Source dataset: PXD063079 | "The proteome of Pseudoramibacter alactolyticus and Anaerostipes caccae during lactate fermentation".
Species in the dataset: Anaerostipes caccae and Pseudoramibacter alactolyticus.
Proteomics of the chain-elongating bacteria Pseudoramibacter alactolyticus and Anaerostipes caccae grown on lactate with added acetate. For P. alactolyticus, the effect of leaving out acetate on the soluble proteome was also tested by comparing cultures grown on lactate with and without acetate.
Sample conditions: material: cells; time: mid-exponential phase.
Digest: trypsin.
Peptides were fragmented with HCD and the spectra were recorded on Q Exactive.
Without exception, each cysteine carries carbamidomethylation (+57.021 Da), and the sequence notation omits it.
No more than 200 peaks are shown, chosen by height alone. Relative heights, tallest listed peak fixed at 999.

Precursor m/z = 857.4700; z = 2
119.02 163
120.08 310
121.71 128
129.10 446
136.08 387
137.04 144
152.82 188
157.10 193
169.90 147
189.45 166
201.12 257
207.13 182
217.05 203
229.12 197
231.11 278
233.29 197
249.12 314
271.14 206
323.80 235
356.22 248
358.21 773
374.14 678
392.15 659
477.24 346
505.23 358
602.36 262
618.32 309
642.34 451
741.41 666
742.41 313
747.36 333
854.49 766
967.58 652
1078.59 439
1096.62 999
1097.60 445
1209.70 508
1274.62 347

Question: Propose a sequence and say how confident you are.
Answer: EFDLLELLVFHPNK
Estimated confidence: 0.99
Alternative assignments: nothing close

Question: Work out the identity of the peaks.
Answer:
358.21 y3
642.34 y5
741.41 y6
854.49 y7
967.58 y8
1096.62 y9
1209.70 y10
392.15 b3
505.23 b4
618.32 b5
747.36 b6
129.10 y1-18
1078.59 y9-18
374.14 b3-18
249.12 a2
201.12 internal-DL-28
229.12 internal-DL
356.22 internal-LLE
120.08 immonium F
742.41 y6 M+1

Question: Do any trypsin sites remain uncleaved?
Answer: No site was missed.

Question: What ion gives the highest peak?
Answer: The peak at m/z 1096.62 is assigned to y9, which represents the last 9 residues (ELLVFHPNK), charge 1+.